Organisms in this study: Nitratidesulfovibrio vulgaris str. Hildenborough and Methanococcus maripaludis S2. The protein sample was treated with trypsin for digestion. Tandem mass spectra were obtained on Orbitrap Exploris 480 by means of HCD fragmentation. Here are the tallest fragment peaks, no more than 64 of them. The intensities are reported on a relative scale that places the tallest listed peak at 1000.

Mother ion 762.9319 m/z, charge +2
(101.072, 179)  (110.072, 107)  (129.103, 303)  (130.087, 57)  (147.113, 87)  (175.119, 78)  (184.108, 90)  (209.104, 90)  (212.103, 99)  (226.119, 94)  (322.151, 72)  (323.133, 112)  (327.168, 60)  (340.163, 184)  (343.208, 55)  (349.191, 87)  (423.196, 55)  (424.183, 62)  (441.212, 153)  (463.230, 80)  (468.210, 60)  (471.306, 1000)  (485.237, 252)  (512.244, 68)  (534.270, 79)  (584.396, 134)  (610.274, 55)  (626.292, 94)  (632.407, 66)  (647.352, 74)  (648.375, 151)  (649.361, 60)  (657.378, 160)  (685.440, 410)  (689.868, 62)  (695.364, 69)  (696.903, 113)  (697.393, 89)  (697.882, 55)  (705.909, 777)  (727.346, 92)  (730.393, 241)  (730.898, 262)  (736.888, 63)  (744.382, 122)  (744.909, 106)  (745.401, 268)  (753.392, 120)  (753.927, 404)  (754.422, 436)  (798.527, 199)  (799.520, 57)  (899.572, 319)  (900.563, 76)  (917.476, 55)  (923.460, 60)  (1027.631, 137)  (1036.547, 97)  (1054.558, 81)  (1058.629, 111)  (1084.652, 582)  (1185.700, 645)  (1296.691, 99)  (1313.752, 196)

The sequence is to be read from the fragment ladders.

Precursor m/z 762.9319, charge 2+, neutral mass 1523.849 Da.

y series | from C-terminus | start H2O + H+ (19.018):
y1 147.113: +128.095 = K
y? 471.306: +324.193 = a stretch that the mass alone does not identify
y? 584.396: +113.090 = L/I
y? 685.440: +101.044 = T
y? 798.527: +113.087 = L/I
y? 899.572: +101.045 = T
y? 1027.631: +128.059 = Q
y? 1084.652: +57.021 = G
y? 1185.700: +101.048 = T
y? 1313.752: +128.052 = Q
Step from the last y ion to MH+: 211.10 = maybe N + P; order not shown

Beginning at a proton (1.007), read the b ions from the N-terminus:
b2 212.103: +211.096 = maybe N + P; order not shown
b3 340.163: +128.060 = Q
b4 441.212: +101.049 = T
b6 626.292: +185.080 = maybe A + N, or G + Q; order not shown
b7 727.346: +101.054 = T
b? 1054.558: +327.212 = a stretch that the mass alone does not identify

These singly charged ions give only part of the sequence: {211.096}QTGQTLTL{324.193}K. Any L could be I.

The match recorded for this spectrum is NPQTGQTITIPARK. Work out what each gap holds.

- NP: calculated 211.096, observed 211.096
- PAR: calculated 324.191, observed 324.193
Whole peptide: calculated 1523.842 Da, measured 1523.849.

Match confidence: secure, 99%
Interpreted peaks:
y(1): 147.113
y(4): 471.306
y(5): 584.396
y(6): 685.440
y(7): 798.527
y(8): 899.572
y(9): 1027.631
y(10): 1084.652
y(11): 1185.700
y(12): 1313.752
y(12)++: 657.378
y(13)++: 705.909
b(2): 212.103
b(3): 340.163
b(4): 441.212
b(6): 626.292
b(7): 727.346
b(10): 1054.558
y(1)-H2O: 129.103
y(1)-NH3: 130.087
y(12)-H2O++: 648.375
y(13)-H2O++: 696.903
y(13)-NH3++: 697.393
b(3)-H2O: 322.151
b(3)-NH3: 323.133
b(4)-H2O: 423.196
b(4)-NH3: 424.183
b(9)-H2O: 923.460
b(10)-H2O: 1036.547
a(2): 184.108
prec-H2O++: 753.927
prec-NH3++: 754.422
int(PQ): 226.119
int(PQT): 327.168
Q immonium: 101.072